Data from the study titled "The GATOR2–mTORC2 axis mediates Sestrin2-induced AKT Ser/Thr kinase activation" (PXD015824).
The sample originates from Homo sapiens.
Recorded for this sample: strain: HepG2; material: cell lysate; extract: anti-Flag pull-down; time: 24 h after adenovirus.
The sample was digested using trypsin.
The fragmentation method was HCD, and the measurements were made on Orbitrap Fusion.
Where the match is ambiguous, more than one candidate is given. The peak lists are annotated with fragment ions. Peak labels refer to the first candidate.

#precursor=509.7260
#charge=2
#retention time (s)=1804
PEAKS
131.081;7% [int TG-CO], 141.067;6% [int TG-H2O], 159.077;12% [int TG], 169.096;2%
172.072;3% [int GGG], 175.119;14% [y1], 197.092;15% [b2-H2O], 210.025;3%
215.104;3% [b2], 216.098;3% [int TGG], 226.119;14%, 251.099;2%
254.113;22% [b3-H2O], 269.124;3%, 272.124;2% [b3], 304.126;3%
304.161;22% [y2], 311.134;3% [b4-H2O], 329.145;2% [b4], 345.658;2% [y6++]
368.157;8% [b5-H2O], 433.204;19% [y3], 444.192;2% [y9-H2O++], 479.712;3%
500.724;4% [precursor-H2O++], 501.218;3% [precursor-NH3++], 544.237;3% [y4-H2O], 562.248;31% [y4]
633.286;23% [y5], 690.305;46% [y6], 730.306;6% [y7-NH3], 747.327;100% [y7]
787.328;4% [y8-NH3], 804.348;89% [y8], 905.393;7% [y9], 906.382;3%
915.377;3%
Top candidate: [Acetyl]-ATGGGAEEER [0.99]
Chemical formula: C39H63N13O19 | Calculated mass: 1017.4363 Da | Error: +1.1 ppm | Explained intensity: 93% | Backbone bonds with an ion: 9 of 9 | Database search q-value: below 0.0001 | Species: Homo sapiens